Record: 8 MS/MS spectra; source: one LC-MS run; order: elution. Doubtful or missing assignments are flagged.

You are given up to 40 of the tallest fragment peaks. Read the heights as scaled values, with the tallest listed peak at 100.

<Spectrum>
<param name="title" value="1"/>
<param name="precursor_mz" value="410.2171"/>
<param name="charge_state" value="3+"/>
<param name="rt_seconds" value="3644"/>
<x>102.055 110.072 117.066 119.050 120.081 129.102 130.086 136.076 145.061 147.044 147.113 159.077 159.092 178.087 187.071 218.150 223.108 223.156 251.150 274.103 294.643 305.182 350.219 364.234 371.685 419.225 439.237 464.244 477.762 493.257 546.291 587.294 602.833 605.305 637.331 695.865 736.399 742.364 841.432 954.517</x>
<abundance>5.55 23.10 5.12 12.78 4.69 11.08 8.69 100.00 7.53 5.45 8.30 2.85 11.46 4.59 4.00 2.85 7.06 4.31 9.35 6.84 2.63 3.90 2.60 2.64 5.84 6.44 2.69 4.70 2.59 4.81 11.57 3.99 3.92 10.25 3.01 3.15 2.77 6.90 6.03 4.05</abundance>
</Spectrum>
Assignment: TLGDFLAEYAK isolated at M+1 (tentative)
Fragment annotation: y1 = 147.11, y2 = 218.15, y7 = 841.43, y1-H2O = 129.10, y1-NH3 = 130.09, immonium E = 102.06, immonium F = 120.08, immonium Y = 136.08

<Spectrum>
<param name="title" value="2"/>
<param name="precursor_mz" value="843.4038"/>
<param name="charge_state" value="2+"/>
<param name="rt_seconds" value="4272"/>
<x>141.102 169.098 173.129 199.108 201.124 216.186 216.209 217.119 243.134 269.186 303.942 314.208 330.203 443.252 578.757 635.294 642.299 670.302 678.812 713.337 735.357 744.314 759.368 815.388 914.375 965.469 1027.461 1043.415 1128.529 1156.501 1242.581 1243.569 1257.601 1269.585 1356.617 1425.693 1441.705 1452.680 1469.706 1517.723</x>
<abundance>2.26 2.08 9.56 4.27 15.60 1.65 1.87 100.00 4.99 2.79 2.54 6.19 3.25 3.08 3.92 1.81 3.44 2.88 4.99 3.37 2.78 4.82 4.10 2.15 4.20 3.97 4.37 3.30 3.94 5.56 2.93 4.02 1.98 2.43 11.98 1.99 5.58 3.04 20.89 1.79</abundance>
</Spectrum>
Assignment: SLLEGQEAHYNNLPT (good)
Bond coverage: 8 of 14; Source protein: Keratin, type I cytoskeletal 19 (Krt19, P19001); Protein positions: 385-399
Fragment annotation: y2 = 217.12, y3 = 330.20, y11 = 1243.57, b2 = 201.12, b3 = 314.21, b4 = 443.25, b9 = 965.47, b10 = 1128.53, b11 = 1242.58, b12 = 1356.62, b12^2 = 678.81, b13 = 1469.71, b13^2 = 735.36, y2-H2O = 199.11, b12-NH3^2 = 670.30, b13-NH3 = 1452.68, a2 = 173.13, a13 = 1441.71, LE internal = 243.13

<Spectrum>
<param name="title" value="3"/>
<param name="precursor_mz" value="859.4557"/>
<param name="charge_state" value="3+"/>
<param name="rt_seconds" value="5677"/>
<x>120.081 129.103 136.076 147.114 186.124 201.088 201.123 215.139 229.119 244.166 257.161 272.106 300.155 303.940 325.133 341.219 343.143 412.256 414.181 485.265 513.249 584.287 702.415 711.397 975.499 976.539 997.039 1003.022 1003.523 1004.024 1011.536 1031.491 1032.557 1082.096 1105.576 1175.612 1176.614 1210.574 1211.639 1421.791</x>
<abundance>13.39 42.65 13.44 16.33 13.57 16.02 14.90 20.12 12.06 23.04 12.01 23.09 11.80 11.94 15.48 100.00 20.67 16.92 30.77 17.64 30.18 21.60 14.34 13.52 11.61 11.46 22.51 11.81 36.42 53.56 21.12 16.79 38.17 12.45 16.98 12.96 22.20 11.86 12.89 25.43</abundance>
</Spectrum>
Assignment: C[Pyro-carbamidomethyl]KAAVAWEAGKPLSIEEIEVAPPK (fair)
Fragment annotation: y1 = 147.11, y2 = 244.17, y3 = 341.22, y4 = 412.26, y9 = 1011.54, y13 = 1421.79, y13^2 = 711.40, y18^2 = 997.04, y19^2 = 1032.56, y20^2 = 1082.10, b2 = 272.11, b3 = 343.14, b4 = 414.18, b5 = 513.25, b6 = 584.29, y1-H2O = 129.10, b3-H2O = 325.13, GK internal = 186.12, EA internal = 201.09, LS internal = 201.12, EV internal = 229.12, AGK internal = 257.16, EVA internal = 300.16, IEEI internal = 485.27

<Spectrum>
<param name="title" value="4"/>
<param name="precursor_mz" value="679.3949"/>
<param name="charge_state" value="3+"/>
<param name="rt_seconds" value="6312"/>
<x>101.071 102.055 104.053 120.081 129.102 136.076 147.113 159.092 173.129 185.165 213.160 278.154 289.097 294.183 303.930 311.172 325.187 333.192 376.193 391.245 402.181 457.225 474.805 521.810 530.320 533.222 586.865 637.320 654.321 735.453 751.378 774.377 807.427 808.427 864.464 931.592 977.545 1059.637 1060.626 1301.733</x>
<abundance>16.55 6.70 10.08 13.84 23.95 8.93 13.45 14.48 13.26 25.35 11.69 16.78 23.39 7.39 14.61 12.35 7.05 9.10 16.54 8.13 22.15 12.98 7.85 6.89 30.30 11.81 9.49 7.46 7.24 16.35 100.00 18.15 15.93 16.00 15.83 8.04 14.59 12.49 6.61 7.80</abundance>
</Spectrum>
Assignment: IVK[Carbamyl]THLPVQLLPSSFWK (fair); or [Carbamyl]-IVKTHLPVQLLPSSFWK (speculative)
The site of the modification is ambiguous.
Source protein: Sulfotransferase 1 family member D1 (Sult1d1, Q3UZZ6); Protein positions: 104-120
Fragment annotation under the best match: y1 = 147.11, y2 = 333.19, y5 = 654.32, y6 = 751.38, y6^2 = 376.19, y7 = 864.46, y8 = 977.55, y11 = 1301.73, b2 = 213.16, b6 = 735.45, b9 = 1059.64, b9^2 = 530.32, b10^2 = 586.87, y1-H2O = 129.10, b9-NH3^2 = 521.81, a2 = 185.17, PVQ internal = 325.19, immonium Q = 101.07, immonium F = 120.08, immonium W = 159.09

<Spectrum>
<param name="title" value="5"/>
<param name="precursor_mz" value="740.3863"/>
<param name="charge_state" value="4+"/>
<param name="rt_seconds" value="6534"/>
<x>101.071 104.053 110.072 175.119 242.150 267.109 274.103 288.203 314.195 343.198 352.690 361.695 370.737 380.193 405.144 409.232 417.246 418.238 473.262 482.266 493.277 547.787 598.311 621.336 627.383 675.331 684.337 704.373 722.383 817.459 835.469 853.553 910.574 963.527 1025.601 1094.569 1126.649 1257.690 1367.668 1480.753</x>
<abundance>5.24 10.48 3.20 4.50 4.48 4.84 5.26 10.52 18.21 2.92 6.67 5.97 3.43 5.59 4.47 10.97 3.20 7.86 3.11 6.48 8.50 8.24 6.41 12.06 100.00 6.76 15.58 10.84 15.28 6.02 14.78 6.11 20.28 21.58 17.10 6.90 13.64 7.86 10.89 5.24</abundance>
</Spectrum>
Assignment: no reliable match

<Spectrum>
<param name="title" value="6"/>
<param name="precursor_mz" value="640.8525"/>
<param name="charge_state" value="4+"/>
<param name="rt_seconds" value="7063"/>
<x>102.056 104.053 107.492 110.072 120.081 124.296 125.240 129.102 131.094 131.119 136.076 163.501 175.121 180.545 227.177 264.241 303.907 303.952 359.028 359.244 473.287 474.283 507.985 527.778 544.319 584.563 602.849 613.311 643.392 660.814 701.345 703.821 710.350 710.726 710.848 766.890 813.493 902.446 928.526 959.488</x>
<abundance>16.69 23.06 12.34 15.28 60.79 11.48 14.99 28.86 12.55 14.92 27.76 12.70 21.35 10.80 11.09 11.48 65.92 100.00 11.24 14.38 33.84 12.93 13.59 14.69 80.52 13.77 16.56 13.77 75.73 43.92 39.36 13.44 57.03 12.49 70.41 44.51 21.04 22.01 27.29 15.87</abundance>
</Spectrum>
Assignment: RPDKSFDPFTEVIVDGIVANALR isolated at M+1 (good)
Bond coverage: 11 of 22; Source protein: 1-phosphatidylinositol 4,5-bisphosphate phosphodiesterase beta-3 (Plcb3, P51432); Protein positions: 708-730
Fragment annotation: y1 = 175.12, y3 = 359.24, y4 = 473.29, y5 = 544.32, y6 = 643.39, y8 = 813.49, y9 = 928.53, b11^2 = 660.81, b12^2 = 710.35, b13^2 = 766.89, b16^2 = 902.45, b12-H2O^2 = 701.35, immonium E = 102.06, immonium F = 120.08, b12^2 M+1 = 710.85

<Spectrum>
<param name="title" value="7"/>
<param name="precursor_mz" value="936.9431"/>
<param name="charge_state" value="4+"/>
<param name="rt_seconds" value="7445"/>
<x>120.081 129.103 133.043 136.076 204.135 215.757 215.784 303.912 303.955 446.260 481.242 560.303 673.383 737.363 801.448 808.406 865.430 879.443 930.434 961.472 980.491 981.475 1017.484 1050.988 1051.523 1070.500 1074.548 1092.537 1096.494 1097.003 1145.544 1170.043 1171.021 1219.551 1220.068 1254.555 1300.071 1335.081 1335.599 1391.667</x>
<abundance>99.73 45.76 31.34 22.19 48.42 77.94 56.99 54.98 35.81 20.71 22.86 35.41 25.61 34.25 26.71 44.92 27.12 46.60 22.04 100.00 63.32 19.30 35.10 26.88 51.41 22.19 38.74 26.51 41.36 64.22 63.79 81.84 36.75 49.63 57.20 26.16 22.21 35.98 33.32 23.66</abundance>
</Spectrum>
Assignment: IDAGDRFLEALGFSWHDTC[Carbamidomethyl]FVC[Carbamidomethyl]AIC[Carbamidomethyl]QINLEGK isolated at M+2 (good)
Bond coverage: 11 of 31; Source protein: PDZ and LIM domain protein 7 (Pdlim7, Q3TJD7); Protein positions: 407-438
Fragment annotation: y2 = 204.14, y4 = 446.26, y5 = 560.30, y6 = 673.38, y7 = 801.45, y8 = 961.47, y8^2 = 481.24, y9 = 1074.55, b9 = 1017.48, b19^2 = 1096.49, b20^2 = 1170.04, b21^2 = 1219.55, b23^2 = 1335.08, b24^2 = 1391.67, y1-H2O = 129.10, immonium F = 120.08, immonium C(cam) = 133.04, b19^2 M+1 = 1097.00

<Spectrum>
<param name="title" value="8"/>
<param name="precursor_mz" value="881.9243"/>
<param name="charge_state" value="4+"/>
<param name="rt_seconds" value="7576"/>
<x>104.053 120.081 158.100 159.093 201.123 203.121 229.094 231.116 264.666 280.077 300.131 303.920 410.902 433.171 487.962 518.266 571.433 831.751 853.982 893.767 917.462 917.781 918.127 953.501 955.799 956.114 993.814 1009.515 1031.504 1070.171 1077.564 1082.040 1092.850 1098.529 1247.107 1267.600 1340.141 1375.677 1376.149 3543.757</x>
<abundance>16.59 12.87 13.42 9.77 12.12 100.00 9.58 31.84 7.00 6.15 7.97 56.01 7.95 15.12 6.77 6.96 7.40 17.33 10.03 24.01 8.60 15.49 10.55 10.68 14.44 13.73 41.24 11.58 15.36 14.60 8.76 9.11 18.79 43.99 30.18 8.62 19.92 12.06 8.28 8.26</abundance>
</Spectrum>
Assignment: MVSDINNAWGC[Carbamidomethyl]LEQAEKGYEEWLLNEIRR isolated at M+1 (fair); or MVSDIN[Deamidated]NAWGC[Carbamidomethyl]LEQAEKGYEEWLLNEIRR (speculative); or MVSDINN[Deamidated]AWGC[Carbamidomethyl]LEQAEKGYEEWLLNEIRR (speculative)
The extra dalton could be deamidation or an isotope peak.
Source protein: Alpha-actinin-1 (Actn1, Q7TPR4); Protein positions: 360-388
Fragment annotation under the best match: y15^2 = 953.50, y17^2 = 1082.04, y20^2 = 1247.11, y20^3 = 831.75, y21^2 = 1340.14, y21^3 = 893.77, y22^2 = 1375.68, y22^3 = 917.46, y27^3 = 1098.53, b2 = 231.12, b4 = 433.17, a2 = 203.12, NN internal = 229.09, NNA internal = 300.13, immonium M = 104.05, immonium W = 159.09

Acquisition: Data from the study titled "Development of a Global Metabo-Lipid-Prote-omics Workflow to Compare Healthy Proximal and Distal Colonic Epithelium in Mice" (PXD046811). Organism of origin: Mus musculus. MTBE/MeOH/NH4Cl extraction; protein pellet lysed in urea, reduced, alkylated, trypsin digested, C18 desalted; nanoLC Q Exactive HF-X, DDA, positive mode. The sample: genotype: wild type; health: healthy. Digestion was done with trypsin. Note that the data were acquired on Q Exactive HF-X with HCD fragmentation.